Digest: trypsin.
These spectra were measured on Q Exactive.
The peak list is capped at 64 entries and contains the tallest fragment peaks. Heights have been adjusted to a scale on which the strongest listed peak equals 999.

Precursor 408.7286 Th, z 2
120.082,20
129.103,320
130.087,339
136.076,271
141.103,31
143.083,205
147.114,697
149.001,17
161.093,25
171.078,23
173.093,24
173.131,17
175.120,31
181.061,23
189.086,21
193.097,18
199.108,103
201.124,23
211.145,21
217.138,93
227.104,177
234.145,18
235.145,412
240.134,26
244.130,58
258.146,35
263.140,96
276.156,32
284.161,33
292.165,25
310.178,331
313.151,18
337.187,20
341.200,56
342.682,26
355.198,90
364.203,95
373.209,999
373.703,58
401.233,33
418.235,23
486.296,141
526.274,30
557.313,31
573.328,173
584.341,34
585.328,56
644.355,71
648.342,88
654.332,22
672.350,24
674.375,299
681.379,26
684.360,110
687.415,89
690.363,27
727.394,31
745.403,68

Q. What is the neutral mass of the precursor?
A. Neutral mass: 815.443 Da; formula: (m/z − 1.00728) × 2.

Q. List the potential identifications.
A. AATSLPEK
How sure: 99%
Close rivals: n/a

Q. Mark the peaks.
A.
- y1, 147.114
- y2, 276.156
- y3, 373.209
- y4, 486.296
- y5, 573.328
- y6, 674.375
- y7, 745.403
- b2, 143.083
- b3, 244.130
- y1-H2O, 129.103
- y1-NH3, 130.087
- y2-H2O, 258.146
- y3-H2O, 355.198
- y7-H2O, 727.394
- y7-H2O++, 364.203
- b4-H2O, 313.151
- internal-TS-CO, 161.093
- internal-TS-H2O, 171.078
- internal-AT, 173.093
- internal-SL-CO, 173.131
- internal-TS, 189.086
- internal-PE-CO, 199.108
- internal-SL, 201.124
- internal-LP, 211.145
- internal-PE, 227.104

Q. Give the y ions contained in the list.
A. y1, y2, y3, y4, y5, y6 and y7.